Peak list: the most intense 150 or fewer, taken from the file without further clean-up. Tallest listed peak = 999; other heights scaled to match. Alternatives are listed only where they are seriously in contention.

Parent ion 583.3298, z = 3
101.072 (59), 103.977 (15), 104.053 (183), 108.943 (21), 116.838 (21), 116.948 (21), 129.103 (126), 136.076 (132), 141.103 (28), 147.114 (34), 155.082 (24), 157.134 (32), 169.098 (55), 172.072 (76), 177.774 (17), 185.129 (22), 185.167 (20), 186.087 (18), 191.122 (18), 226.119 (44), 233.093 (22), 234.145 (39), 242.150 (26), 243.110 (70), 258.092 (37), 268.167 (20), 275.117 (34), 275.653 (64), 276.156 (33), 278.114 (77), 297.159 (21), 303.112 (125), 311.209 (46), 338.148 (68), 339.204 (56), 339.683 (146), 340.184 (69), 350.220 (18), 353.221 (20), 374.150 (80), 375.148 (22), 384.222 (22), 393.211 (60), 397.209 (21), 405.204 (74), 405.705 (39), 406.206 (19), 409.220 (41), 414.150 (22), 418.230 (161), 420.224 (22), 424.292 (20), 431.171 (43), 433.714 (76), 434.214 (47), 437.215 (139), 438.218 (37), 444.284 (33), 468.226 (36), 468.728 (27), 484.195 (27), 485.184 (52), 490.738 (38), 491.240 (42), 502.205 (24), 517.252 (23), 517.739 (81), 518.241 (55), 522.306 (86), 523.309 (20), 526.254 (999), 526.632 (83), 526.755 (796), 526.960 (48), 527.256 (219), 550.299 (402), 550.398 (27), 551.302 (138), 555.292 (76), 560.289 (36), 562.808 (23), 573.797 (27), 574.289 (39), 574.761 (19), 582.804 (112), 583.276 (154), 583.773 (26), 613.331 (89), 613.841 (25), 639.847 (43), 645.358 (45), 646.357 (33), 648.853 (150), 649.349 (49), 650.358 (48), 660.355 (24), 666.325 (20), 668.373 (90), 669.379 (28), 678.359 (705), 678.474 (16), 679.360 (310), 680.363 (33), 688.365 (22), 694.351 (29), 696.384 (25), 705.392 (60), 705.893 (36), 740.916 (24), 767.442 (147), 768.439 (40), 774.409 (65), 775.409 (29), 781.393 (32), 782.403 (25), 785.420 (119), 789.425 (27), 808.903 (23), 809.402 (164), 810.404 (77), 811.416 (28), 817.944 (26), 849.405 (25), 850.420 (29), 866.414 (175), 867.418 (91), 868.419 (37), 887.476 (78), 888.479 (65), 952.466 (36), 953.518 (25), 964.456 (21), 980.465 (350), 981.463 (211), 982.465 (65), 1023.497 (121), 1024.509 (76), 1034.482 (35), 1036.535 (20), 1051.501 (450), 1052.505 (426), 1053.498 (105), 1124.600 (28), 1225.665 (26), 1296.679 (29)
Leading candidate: IGPAIATGNSVVLHPSSK
Assignment confidence: 90%
PTMs: none | Precursor mass error: +2.7 ppm | Matched intensity: 13% | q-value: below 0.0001 | Taxon: Methanococcus maripaludis
Annotation:
  129.103 y1-H2O
  147.114 y1
  234.145 y2
  268.167 b3
  311.209 a4
  339.204 b4
  384.222 y7++
  418.230 y4
  555.292 y5
  562.808 y11++
  613.331 y12++
  639.847 y13-H2O++
  648.853 y13++
  649.349 y13++ iso1
  668.373 y6
  669.379 y6 iso1
  696.384 y14-H2O++
  705.392 y14++
  705.893 y14++ iso1
  740.916 y15++
  767.442 y7
  768.439 y7 iso1
  789.425 y16++
  817.944 y17++
  1124.600 y11
  1225.665 y12
  1296.679 y13

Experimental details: Species in the dataset: Nitratidesulfovibrio vulgaris str. Hildenborough and Methanococcus maripaludis S2. Sample conditions: treatment: monoculture; material: whole cells; medium: CCMA medium, anaerobic, 37 °C; time: stationary phase. For digestion, trypsin was used. Peptides were fragmented with HCD and the spectra were recorded on Orbitrap Exploris 480.